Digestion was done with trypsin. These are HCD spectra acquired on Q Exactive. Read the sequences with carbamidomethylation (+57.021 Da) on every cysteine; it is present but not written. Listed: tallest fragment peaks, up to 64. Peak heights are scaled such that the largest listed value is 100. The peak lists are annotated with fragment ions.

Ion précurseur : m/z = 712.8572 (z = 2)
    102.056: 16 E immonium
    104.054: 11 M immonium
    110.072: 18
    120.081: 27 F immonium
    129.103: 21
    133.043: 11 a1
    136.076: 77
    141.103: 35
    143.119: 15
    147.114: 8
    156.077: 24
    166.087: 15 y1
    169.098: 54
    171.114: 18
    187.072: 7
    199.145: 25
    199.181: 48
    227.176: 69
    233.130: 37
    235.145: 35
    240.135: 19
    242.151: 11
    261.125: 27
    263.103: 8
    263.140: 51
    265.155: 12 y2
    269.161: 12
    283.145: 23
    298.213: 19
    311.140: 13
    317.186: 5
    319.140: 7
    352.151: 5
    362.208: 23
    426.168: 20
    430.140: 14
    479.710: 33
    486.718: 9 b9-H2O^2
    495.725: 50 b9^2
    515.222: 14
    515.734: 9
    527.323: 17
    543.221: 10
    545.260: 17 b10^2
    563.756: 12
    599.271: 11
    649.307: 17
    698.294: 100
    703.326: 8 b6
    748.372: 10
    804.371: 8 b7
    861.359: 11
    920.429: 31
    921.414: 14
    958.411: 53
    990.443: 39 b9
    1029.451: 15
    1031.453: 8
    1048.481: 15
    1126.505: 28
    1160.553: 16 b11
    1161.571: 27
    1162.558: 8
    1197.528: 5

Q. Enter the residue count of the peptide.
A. Peptide length = 13 residues.

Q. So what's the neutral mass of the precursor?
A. 1423.700 Da = 2 × (m/z − 1.00728).

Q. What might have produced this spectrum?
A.
* CSKPVMTGEVAVF (99%)

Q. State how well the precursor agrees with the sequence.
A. From the calculated m/z, 712.8493, an error of +11.1 ppm follows.

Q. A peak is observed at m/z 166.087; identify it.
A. m/z 166.087 is assigned as y1, that is, the last residue (F), charge 1+.